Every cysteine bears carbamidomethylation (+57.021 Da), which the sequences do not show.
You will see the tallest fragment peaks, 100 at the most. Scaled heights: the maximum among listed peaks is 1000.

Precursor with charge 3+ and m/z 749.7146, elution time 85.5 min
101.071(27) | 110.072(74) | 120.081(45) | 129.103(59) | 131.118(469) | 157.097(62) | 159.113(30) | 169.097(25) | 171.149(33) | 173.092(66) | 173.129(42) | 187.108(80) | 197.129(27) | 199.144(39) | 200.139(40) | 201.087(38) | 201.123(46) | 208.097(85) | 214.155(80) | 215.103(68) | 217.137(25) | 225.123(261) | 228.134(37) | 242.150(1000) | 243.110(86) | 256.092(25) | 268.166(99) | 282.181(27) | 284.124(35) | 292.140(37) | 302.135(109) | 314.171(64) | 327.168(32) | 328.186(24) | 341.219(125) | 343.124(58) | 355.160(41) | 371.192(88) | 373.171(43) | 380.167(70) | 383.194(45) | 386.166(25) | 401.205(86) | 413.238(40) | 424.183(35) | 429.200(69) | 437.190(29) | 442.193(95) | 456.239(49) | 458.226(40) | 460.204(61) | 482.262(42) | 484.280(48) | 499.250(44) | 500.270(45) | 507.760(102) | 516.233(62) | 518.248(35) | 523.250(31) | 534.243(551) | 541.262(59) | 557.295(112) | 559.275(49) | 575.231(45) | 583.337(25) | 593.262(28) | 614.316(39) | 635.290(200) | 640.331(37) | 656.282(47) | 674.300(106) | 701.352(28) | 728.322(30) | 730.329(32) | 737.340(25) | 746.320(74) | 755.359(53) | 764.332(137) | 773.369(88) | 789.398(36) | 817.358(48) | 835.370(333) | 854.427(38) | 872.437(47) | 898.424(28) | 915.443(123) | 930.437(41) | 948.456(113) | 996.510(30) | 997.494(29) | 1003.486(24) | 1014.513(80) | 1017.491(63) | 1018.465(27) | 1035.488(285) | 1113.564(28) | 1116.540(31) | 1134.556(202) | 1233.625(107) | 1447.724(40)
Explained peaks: y2 at 243.110; y3 at 380.167; y4 at 437.190; y5 at 534.243; y6 at 635.290; y7 at 764.332; y8 at 835.370; y9 at 948.456; y10 at 1035.488; y10(2+) at 518.248; y11 at 1134.556; y12 at 1233.625; y14 at 1447.724; b2 at 242.150; b3 at 341.219; b6 at 614.316; b7 at 701.352; b9 at 915.443; b10 at 1014.513; y5-H2O at 516.233; y7-H2O at 746.320; y8-H2O at 817.358; y9-H2O at 930.437; y11-H2O at 1116.540; b2-NH3 at 225.123; b9-NH3 at 898.424; b10-H2O at 996.510; b10-NH3 at 997.494; a2 at 214.155; int SV-CO at 159.113; int SV-H2O at 169.097; int VV-CO at 171.149; int AE-CO at 173.092; int SL-CO at 173.129; int SV at 187.108; int VV at 199.144; int QV-CO at 200.139; int AE at 201.087; int SL at 201.123; int VD at 215.103; int QV at 228.134; int VDS-H2O at 284.124; int PGH at 292.140; int VDS at 302.135; int VDV at 314.171; int VDSA at 373.171; int SVDV at 401.205; int VDVV at 413.238; int PGHH at 429.200; Imm-Q at 101.071; Imm-H at 110.072
Likeliest peptide: LQVDSASVDVVVSLAETPGHHS
Assignment confidence: confident
Other contenders: -
Mods: none | Molecular formula: C96H155N27O35 | Calculated mass: 2246.1179 Da | Share of listed intensity explained: 66% | Backbone bonds with an ion: 17 of 21 | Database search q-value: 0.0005 | Organism: Marchantia polymorpha | Observed mass: 2246.122 Da | Specificity: one end was not made by the enzyme

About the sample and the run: Taxon: Marchantia polymorpha. The study sets up miniTurbo-based proximity biotin labelling in the liverwort Marchantia polymorpha, using the plasma membrane SNARE proteins MpSYP12A and MpSYP13B as baits. Streptavidin pulldowns are compared with a Myc co-immunoprecipitation approach to identify candidate interactors of each SNARE. Enzyme used for proteolysis: trypsin. Spectra were recorded on Q Exactive using HCD fragmentation.